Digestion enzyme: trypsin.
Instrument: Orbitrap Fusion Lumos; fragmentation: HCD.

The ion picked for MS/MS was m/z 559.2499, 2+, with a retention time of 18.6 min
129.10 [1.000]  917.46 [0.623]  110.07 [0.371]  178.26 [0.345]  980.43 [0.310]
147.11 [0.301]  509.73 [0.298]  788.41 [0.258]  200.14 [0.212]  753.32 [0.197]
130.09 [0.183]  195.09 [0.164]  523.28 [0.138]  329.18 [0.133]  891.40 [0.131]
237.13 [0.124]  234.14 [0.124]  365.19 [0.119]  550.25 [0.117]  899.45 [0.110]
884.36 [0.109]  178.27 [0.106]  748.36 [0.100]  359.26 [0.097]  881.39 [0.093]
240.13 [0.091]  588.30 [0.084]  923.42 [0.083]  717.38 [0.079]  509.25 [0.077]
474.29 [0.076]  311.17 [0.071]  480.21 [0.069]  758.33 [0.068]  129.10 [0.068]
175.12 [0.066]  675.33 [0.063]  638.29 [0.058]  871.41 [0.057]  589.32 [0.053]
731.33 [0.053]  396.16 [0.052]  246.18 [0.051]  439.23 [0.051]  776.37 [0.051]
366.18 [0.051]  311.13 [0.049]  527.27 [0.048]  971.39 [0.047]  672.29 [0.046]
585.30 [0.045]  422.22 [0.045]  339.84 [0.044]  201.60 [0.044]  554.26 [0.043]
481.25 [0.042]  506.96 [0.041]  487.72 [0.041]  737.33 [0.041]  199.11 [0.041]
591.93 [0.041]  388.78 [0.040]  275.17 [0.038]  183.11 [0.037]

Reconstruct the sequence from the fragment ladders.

At charge 2+, a precursor m/z of 559.2499 gives a neutral mass of 1116.485 Da.

y ladder, starting at 19.018 for water plus a proton, read from the C-terminus:
y1 147.11: +128.09 = K
y2 234.14: +87.03 = S
y3 365.19: +131.05 = M
y4 480.21: +115.02 = D
y(n) 923.42: +443.21 = residues left unassigned
y(n) 980.43: +57.01 = G
The whole peptide (MH+) lies 137.06 above the last y ion, matching H

Here is the b series, read from the N-terminus and starting from a proton (1.007):
b2 195.09: +194.08 = a gap that may be G + H (this step gives no order)
b4 396.16: +201.07 = a gap that may be N + S (this step gives no order)
b5 509.25: +113.09 = L/I
b6 638.29: +129.04 = E
b7 753.32: +115.03 = D
b8 884.36: +131.04 = M
b9 971.39: +87.03 = S
From the last b ion to the whole peptide (MH+ - H2O): 128.09 = K

The steps fix HG<gap 201.07>LEDMSK, where a mass stands for residues that they leave open. Read L as L or I.

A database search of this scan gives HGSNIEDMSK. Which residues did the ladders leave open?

SN weighs 201.075, for the gap of 201.07.
The whole peptide comes to 1116.487 Da, against 1116.485 measured.

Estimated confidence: 99%
Labelled peaks: 110.07 (H immonium) | 129.10 (y1-H2O) | 130.09 (y1-NH3) | 147.11 (y1) | 195.09 (b2) | 234.14 (y2) | 311.13 (b6-NH3 2+) | 365.19 (y3) | 396.16 (b4) | 480.21 (y4) | 481.25 (a5) | 509.25 (b5) | 550.25 (parent-H2O 2+) | 638.29 (b6) | 753.32 (b7) | 884.36 (b8) | 923.42 (y8) | 971.39 (b9) | 980.43 (y9)
Another precursor seems to contribute: AGVDTSPDTQK/2 at m/z 559.77, with 275.17 (y2) | 588.30 (y5) | 675.33 (y6) | 776.37 (y7) | 891.40 (y8)